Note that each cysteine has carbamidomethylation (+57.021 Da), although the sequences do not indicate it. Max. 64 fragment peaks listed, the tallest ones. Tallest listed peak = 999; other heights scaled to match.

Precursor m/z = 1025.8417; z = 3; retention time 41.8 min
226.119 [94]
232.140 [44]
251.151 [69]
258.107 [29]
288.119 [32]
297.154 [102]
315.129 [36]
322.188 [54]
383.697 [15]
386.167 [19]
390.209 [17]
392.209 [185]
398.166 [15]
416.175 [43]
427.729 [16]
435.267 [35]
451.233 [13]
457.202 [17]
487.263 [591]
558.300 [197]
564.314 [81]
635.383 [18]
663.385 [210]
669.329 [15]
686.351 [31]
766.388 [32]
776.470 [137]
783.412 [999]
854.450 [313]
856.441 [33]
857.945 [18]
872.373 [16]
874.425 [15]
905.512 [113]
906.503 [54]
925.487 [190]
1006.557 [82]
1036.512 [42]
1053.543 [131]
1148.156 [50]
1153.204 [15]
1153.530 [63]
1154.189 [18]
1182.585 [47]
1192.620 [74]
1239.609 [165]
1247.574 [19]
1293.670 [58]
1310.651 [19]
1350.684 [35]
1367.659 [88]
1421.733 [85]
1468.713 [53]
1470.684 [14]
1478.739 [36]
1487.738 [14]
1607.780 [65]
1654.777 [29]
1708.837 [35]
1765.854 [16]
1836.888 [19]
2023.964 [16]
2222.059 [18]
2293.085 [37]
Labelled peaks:
int(PQ)	226.119
y2	232.140
b2	251.151
int(EQ)	258.107
int(ETG)	288.119
int(APQ)	297.154
int(GEQ)	315.129
b3	322.188
y8-NH3++	383.697
int(AGEQ)	386.167
y4	390.209
y8++	392.209
y9++	427.729
b4	435.267
int(HALE)	451.233
y5	487.263
y6	558.300
b5	564.314
a6	635.383
b6	663.385
y7-NH3	669.329
y7	686.351
y8-NH3	766.388
b7	776.470
y8	783.412
y9	854.450
b18-H2O++	874.425
b8	905.512
y10	925.487
b9	1006.557
y11-NH3	1036.512
y11	1053.543
y12	1182.585
b11	1192.620
y13	1239.609
b12	1293.670
y14	1310.651
b13	1350.684
y15	1367.659
b14	1421.733
y16	1468.713
b15	1478.739
b16	1607.780
y18	1654.777
b17	1708.837
b18	1765.854
b19	1836.888
b23	2222.059
b24	2293.085
Proposed sequence: LHALEVIETGETGAGETGAGEQAAPQAPGTGR [99%]
Modified residues: none; Elemental formula: C128H207N39O49; Precursor error: +4.2 ppm; Matched intensity: 92%; Protein: Methyltransferase type 12 (FRAAL1908, Q0RPH5); Neutral mass: 3074.503 Da

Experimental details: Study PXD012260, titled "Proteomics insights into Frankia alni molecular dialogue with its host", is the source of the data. Sample from Frankia alni ACN14a. Sample conditions: strain: ACN14a. The proteins underwent trypsin digestion. Instrument of acquisition: Q Exactive.